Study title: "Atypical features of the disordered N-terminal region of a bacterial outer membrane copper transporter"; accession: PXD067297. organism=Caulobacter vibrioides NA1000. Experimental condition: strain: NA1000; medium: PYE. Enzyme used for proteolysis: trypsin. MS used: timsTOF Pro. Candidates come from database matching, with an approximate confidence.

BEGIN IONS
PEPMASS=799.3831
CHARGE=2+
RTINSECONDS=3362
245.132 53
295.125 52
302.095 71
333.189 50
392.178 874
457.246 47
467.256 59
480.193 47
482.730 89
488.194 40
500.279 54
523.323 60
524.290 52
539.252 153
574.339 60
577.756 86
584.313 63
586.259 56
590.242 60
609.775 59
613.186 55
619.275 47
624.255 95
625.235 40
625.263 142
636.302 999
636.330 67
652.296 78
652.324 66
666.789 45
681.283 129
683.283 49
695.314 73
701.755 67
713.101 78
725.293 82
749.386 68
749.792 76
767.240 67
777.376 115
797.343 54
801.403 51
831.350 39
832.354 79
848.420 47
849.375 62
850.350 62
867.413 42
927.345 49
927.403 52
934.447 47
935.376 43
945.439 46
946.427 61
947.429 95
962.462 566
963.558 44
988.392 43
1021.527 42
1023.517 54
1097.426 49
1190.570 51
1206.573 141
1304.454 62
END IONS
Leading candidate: NAPPDEGPAIPFPFE
How sure: confident
Bond coverage: 7 of 14
Source protein: L-serine dehydratase (CCNA_03206, A0A0H3CB11)
Location: 162-176
Species: Caulobacter vibrioides
Precursor neutral mass: 1596.752 Da
Peak assignments: y2+ (295.13); y3+ (392.18); y4+ (539.25); y5+ (636.30); y6+ (749.39); b6+ (624.26); b7+ (681.28); b9+ (849.38); b10+ (962.46); b12+ (1206.57); b9-H2O+ (831.35); b9-NH3+ (832.35); b10-NH3+ (945.44)